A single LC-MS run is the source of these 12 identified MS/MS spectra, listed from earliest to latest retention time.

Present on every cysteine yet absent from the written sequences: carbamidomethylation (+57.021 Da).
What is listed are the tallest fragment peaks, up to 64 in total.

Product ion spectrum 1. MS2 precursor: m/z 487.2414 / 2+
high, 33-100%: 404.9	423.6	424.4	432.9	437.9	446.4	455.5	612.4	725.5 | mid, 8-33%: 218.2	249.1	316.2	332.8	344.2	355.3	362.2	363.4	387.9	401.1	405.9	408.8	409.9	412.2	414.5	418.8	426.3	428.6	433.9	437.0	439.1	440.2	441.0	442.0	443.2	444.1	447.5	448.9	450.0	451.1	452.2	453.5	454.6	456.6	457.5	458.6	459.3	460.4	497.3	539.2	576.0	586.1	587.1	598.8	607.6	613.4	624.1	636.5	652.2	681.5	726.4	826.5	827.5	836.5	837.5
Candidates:
- M[+15.9949]TIDAAHAK (near certain)
Mods: oxidation on M1
Explained intensity: 25%
Order not fixed by the main ion series: A8-K9
Peaks accounted for: y2 218.2, b2 249.1, b3-H2O 344.2, y3 355.3, b3 362.2, y4 426.3, y5 497.3, y6 612.4, y6 isotope 613.4, y7 725.5, y7 isotope 726.4, y8 826.5

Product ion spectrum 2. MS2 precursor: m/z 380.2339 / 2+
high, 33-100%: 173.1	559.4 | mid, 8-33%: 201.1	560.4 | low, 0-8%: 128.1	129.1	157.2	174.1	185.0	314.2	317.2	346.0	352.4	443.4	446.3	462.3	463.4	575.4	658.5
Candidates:
- TVIEGLK (near certain)
Mods: none
Explained intensity: 91%
Order not fixed by the main ion series: G5-K7
Peaks accounted for: y1-H2O 129.1, a2 173.1, b2 201.1, b3 314.2, y3 317.2, y4 446.3, y5 559.4, y5 isotope 560.4, y6 658.5

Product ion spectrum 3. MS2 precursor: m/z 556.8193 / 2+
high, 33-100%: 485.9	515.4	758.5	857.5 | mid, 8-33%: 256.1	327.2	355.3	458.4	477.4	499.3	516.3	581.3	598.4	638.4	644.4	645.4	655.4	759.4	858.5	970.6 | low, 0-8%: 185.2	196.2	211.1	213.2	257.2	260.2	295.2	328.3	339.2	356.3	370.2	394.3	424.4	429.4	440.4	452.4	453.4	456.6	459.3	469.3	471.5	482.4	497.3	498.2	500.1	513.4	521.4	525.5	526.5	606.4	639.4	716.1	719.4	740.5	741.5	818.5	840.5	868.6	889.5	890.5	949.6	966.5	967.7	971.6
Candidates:
- AAIVNEGPTLK (near certain)
Mods: none
Explained intensity: 83%
Order not fixed by the main ion series: P8-T9
Peaks accounted for: b3 256.1, y2 260.2, a4 327.2, b4 355.3, b4 isotope 356.3, y4-H2O 440.4, b5-NH3 452.4, b5-NH3 isotope 453.4, y4 458.4, y4 isotope 459.3, b5 469.3, y9^2+ 485.9, y5-H2O 497.3, y5 515.4, y5 isotope 516.3, b6-NH3 581.3, b6 598.4, b7-NH3 638.4, b7-NH3 isotope 639.4, y6 644.4, y6 isotope 645.4, b7 655.4, y7-H2O 740.5, y7-NH3 741.5, y7 758.5, y7 isotope 759.4, y8-NH3 840.5, y8 857.5, y8 isotope 858.5, b10 966.5, b10 isotope 967.7, y9 970.6, y9 isotope 971.6

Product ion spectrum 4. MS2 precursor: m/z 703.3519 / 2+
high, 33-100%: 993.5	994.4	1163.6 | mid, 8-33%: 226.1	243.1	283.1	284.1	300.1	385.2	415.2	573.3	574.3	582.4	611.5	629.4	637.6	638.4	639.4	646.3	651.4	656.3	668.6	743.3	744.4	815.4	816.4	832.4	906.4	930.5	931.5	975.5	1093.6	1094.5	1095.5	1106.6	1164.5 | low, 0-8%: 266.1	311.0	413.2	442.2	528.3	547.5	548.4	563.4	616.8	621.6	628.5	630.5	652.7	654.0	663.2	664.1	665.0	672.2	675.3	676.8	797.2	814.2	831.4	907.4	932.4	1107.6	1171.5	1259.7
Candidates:
- NQGISYSQLMHK (near certain)
Mods: none
Explained intensity: 63%
Order not fixed by the main ion series: N1-Q2
Peaks accounted for: b2-NH3 226.1, b2 243.1, y2-H2O 266.1, b3-NH3 283.1, y2 284.1, b3 300.1, a4 385.2, b4 413.2, y3 415.2, y4 528.3, y10-H2O^2+ 573.3, y10^2+ 582.4, y11^2+ or b6-NH3 646.3, y5 656.3, b6 663.2, y6 743.3, y6 isotope 744.4, y7 906.4, y7 isotope 907.4, y8-H2O 975.5, y8 993.5, y8 isotope 994.4, a10 1094.5, y9 1106.6, y9 isotope 1107.6, y10 1163.6, y10 isotope 1164.5, b11 1259.7

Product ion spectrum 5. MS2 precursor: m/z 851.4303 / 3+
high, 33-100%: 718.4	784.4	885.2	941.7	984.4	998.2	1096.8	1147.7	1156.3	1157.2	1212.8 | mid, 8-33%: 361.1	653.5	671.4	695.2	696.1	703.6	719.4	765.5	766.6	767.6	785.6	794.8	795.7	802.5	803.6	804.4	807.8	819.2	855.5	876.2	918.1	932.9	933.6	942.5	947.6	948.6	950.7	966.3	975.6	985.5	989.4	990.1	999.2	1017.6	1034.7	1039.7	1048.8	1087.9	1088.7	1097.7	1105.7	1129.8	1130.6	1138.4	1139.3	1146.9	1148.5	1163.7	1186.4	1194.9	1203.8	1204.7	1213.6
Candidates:
- KLTNTIIYSENQYEHNQDTIK (near certain)
Mods: none
Explained intensity: 53%
Order not fixed by the main ion series: N11-Q12, N16-D18, T19-K21
Peaks accounted for: y3 361.1, b6 671.4, b12^2+ 703.6, y6 718.4, y6 isotope 719.4, b7 784.4, b7 isotope 785.6, y13^2+ 803.6, y7 855.5, y14^2+ 885.2, b15^2+ 918.1, y15^2+ 941.7, b8 947.6, y8 984.4, y8 isotope 985.5, y16^2+ 998.2, b9 1034.7, y17^2+ 1048.8, b18^2+ 1096.8, y18^2+ 1105.7, y19^2+ 1156.3, b10 1163.7, b20^2+ or y20-H2O^2+ 1203.8, y20^2+ 1212.8

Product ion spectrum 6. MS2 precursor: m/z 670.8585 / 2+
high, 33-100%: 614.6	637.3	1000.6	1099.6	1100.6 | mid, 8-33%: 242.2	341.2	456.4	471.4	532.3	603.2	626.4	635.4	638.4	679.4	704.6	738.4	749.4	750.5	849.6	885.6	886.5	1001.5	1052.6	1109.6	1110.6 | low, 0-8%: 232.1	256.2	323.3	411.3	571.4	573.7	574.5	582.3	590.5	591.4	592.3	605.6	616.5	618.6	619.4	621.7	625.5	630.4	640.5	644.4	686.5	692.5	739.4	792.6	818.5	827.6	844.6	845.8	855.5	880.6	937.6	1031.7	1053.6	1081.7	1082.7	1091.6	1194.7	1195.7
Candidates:
- LKVDFTPETYK (near certain)
Mods: none
Explained intensity: 56%
Order not fixed by the main ion series: P7-E8
Peaks accounted for: b2 242.2, b3-H2O 323.3, b3 341.2, y3 411.3, b4 456.4, y10^2+ 614.6, y5-H2O 619.4, y5 637.3, y5 isotope 638.4, b6-H2O 686.5, b6 704.6, y6 738.4, y6 isotope 739.4, y7 885.6, y7 isotope 886.5, y8 1000.6, y8 isotope 1001.5, b9 1031.7, y9-H2O 1081.7, y9 1099.6, y9 isotope 1100.6, b10 1194.7, b10 isotope 1195.7

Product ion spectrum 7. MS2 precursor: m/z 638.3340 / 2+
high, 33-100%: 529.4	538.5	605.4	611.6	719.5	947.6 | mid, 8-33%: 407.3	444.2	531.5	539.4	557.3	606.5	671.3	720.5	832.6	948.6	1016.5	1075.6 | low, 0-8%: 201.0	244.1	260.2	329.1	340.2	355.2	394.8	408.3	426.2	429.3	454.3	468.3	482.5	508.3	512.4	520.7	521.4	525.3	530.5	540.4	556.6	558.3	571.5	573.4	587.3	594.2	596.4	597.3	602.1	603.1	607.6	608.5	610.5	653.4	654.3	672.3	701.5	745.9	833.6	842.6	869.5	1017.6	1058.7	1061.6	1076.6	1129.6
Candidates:
- AEQDINPTFLK (near certain)
Mods: none
Explained intensity: 79%
Order not fixed by the main ion series: A1-E2
Peaks accounted for: y2 260.2, b3 329.1, y3 407.3, y3 isotope 408.3, b4-H2O 426.2, b4 444.2, y4 508.3, y9-H2O^2+ 529.4, y9^2+ 538.5, b5 557.3, b5 isotope 558.3, y5 605.4, y5 isotope 606.5, b6-H2O 653.4, b6-NH3 654.3, b6 671.3, b6 isotope 672.3, y6-H2O 701.5, y6 719.5, y6 isotope 720.5, y7 832.6, y7 isotope 833.6, b8 869.5, y8 947.6, y8 isotope 948.6, b9 1016.5, b9 isotope 1017.6, y9-NH3 1058.7, y9 1075.6, y9 isotope 1076.6, b10 1129.6

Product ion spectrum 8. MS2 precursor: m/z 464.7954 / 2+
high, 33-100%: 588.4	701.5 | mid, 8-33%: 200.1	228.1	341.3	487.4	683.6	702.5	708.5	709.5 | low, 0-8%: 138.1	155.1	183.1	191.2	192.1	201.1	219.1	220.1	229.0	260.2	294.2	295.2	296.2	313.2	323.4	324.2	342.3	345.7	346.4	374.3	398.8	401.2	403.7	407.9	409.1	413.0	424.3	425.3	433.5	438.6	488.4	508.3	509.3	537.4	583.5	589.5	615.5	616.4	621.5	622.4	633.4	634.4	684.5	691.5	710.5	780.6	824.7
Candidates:
- NLLTINLK (near certain)
Mods: none
Explained intensity: 71%
Order not fixed by the main ion series: N1-L2, N6-K8
Peaks accounted for: a2 200.1, b2 228.1, b3-H2O 323.4, b3 341.3, y3 374.3, b4-H2O 424.3, b4-NH3 425.3, y4 487.4, y4 isotope 488.4, y5 588.4, y5 isotope 589.5, y6-H2O 683.6, y6 701.5, y6 isotope 702.5

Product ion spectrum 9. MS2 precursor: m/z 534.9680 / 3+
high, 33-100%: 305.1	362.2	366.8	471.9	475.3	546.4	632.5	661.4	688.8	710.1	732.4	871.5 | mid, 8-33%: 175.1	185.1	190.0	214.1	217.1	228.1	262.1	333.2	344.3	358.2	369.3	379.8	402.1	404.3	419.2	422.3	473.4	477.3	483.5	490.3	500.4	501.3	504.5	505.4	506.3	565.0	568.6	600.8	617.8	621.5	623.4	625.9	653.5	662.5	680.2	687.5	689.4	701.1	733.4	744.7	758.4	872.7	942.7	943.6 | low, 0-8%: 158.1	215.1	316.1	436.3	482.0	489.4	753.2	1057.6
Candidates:
- AIIAYEPIWAIGTGK (near certain)
Mods: none
Explained intensity: 56%
Order not fixed by the main ion series: A1-I2, Y5-E6, T13-K15
Peaks accounted for: b2 185.1, y3 305.1, y4 362.2, y7^2+ 366.8, b4 369.3, b7^2+ 379.8, b8^2+ 436.3, y9^2+ 471.9, y5 475.3, y6 546.4, b10^2+ 565.0, y11^2+ 617.8, b11^2+ 621.5, y12^2+ 653.5, b6 661.4, b6 isotope 662.5, y13^2+ 710.1, y7 732.4, y7 isotope 733.4, b7 758.4, b8 871.5, b8 isotope 872.7, b9 1057.6

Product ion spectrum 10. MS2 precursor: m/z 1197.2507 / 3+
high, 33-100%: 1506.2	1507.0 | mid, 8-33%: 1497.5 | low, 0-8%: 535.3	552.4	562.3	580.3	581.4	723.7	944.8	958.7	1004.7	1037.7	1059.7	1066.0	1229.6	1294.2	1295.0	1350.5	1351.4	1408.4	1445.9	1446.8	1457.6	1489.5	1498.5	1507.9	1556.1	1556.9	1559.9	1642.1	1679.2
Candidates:
- FSDMVPVDLENNVLETNLNPSSDTPTHSLIYK (very likely)
Mods: none
Explained intensity: 49%
Order not fixed by the main ion series: F1-V5, V7-D8, E10-L18, P20-D23, P25-K32
Peaks accounted for: b5 580.3, b5 isotope 581.4, y13^2+ 723.7, y8 958.7, b9 1004.7, y9 1059.7, y24^2+ 1350.5, y13 1445.9, y13 isotope 1446.8, y26^2+ 1457.6, y27-NH3^2+ 1497.5, y27^2+ 1506.2, y14 1559.9

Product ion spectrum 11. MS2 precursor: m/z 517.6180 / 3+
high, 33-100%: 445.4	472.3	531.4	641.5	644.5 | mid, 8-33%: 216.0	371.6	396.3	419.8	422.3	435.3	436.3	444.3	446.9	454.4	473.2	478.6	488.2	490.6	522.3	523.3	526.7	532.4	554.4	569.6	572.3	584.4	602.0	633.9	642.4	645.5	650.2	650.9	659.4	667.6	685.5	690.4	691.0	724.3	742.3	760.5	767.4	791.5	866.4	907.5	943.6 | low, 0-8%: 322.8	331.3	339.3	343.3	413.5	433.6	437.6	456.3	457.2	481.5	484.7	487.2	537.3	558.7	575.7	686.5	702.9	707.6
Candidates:
- TNQEVSTFLSLLAK (near certain)
Mods: none
Explained intensity: 50%
Order not fixed by the main ion series: T1-N2, Q3-V5
Peaks accounted for: b2 216.0, y6^2+ 322.8, y3 331.3, y7^2+ 396.3, y4 444.3, b8-H2O^2+ 445.4, y8^2+ 446.9, b8^2+ 454.4, b4-NH3 456.3, y9-H2O^2+ 481.5, y9^2+ 490.6, y5 531.4, y5 isotope 532.4, b10^2+ or b5-H2O 554.4, b5 572.3, b11-H2O^2+ 602.0, y6 644.5, y6 isotope 645.5, b6 659.4, b12^2+ 667.6, b13^2+ 702.9, b7 760.5, y7 791.5, b8 907.5

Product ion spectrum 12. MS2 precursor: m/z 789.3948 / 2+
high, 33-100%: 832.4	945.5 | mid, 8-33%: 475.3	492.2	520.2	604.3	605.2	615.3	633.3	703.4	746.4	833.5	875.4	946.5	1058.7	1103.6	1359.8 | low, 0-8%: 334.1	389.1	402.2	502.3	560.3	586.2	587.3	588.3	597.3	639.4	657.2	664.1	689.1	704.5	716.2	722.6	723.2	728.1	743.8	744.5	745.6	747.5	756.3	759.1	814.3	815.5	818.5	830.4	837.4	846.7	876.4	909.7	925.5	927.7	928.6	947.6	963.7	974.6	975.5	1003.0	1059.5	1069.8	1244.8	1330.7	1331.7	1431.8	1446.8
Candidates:
- MSDWILEVENLTK (near certain)
Mods: none
Explained intensity: 73%
Order not fixed by the main ion series: N10-L11
Peaks accounted for: b3 334.1, y4 475.3, a4 492.2, b4-H2O 502.3, b4 520.2, y5 604.3, b5-H2O 615.3, b5 633.3, y6 703.4, y6 isotope 704.5, b6 746.4, y7 832.4, y7 isotope 833.5, b7 875.4, b7 isotope 876.4, y8-NH3 928.6, y8 945.5, y8 isotope 946.5, b8 974.6, b8 isotope 975.5, y9 1058.7, y9 isotope 1059.5, b9 1103.6, y10 1244.8, b11 1330.7, b11 isotope 1331.7, y11 1359.8, b12 1431.8, y12 1446.8

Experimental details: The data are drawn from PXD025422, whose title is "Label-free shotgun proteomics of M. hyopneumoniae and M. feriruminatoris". The study covers Mesomycoplasma hyopneumoniae 232 and Mycoplasma feriruminatoris. The sample: strain: 232; material: cells; medium: Hayflick medium without glucose with 0.5% sodium pyruvate; time: 48 h growth. Proteins were subjected to digestion with trypsin. Instrument: LTQ Orbitrap Velos (fragmentation by CID). The fragment scans are low resolution (about ±0.5 m/z).